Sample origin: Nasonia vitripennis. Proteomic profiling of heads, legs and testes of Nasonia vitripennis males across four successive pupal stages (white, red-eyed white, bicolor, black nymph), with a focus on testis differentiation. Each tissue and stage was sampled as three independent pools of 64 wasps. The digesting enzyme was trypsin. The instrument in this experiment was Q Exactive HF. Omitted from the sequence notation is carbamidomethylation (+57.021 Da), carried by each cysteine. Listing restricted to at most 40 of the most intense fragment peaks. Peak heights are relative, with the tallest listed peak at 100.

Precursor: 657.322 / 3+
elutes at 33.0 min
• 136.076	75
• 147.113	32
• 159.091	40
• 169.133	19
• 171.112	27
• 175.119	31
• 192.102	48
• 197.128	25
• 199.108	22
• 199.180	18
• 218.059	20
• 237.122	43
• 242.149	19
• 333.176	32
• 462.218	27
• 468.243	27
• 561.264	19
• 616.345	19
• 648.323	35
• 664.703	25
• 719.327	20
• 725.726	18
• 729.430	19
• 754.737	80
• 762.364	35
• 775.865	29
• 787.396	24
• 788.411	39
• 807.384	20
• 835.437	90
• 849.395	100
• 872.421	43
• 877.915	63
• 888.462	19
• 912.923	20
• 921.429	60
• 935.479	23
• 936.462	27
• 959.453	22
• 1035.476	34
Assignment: KPVVHMNEWSNSVEGEK 0.99
Elemental formula: C85H132N24O28S
Explained intensity: 34%
Species: Nasonia vitripennis
Neutral mass: 1968.944 Da
Order not shown by the fragments: P2-E8, S12-V13, G15-E16
Labelled peaks: 147.113 -> y(1); 159.091 -> immonium W; 333.176 -> y(3); 462.218 -> y(4); 468.243 -> b(8)(2+); 648.323 -> y(6); 762.364 -> y(7); 849.395 -> y(8); 912.923 -> y(16)-NH3(2+); 921.429 -> y(16)(2+); 935.479 -> b(8); 1035.476 -> y(9)